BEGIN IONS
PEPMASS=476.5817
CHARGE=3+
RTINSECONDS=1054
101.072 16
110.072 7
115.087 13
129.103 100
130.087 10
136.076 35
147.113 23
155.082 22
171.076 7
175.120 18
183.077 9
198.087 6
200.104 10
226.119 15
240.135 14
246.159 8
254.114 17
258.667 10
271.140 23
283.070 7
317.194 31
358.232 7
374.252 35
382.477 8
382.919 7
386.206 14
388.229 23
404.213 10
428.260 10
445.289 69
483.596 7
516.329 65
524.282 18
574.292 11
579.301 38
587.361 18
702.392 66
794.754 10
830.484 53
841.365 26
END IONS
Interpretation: [Gln->pyro-Glu]-QAAQSEKDAAAARK
Chance of being right: 0.99
Mods: cyclisation to pyroglutamate on the N-terminus
Elemental formula: C58H98N20O22
Theoretical neutral mass: 1426.7165 Da
Explained intensity: 72%
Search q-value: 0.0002
Protein: P83100 family protein (HMPREF9195_00864, A0AA87NV34)
Protein positions: 295-308
Order not shown by the fragments: Q1-A2, Q4-E6, A12-R13
Fragment assignments:
ion	m/z
y1	147.113
y3	374.252
y4	445.289
y5	516.329
y5++	258.667
y6	587.361
y7	702.392
y8	830.484
b2	183.077
b3	254.114
b8	841.365
y1-H2O	129.103
y1-NH3	130.087
y4-NH3	428.260
y11-NH3++	579.301
a2	155.082
a3	226.119
internal AQ	200.104
internal AAQ	271.140
internal KDAA	386.206
imm. Q	101.072

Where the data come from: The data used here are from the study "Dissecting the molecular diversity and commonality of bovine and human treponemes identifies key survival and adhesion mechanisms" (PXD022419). Recorded for this sample: organism: Treponema sp. T19; material: cell pellet. The proteins underwent trypsin digestion. Recorded on Q Exactive.